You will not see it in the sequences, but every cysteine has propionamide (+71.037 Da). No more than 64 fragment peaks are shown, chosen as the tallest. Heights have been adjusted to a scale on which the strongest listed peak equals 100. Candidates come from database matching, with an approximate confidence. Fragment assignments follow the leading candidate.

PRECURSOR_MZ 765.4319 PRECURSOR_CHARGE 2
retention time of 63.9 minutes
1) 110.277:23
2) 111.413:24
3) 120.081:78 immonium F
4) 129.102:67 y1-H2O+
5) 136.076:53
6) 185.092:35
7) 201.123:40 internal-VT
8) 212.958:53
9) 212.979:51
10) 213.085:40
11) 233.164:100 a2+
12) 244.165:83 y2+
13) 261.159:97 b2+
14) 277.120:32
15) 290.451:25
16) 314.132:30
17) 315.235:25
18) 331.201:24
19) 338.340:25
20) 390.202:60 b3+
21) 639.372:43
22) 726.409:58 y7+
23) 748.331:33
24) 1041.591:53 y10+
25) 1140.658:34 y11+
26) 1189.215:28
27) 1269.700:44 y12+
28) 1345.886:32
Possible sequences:
1. LFEVTTLSGPQLPK (0.90)
Modifications: none
Precursor mass error: -0.6 ppm
Cleavages seen: 5 of 13
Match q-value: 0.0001
Observed mass: 1528.849 Da

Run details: Biological source: Bos taurus. Recorded for this sample: strain: German Holstein; material: kidney cortex and medulla; medium: total mixed ration, 15% crude protein. Digested with trypsin. Instrument = Q Exactive HF.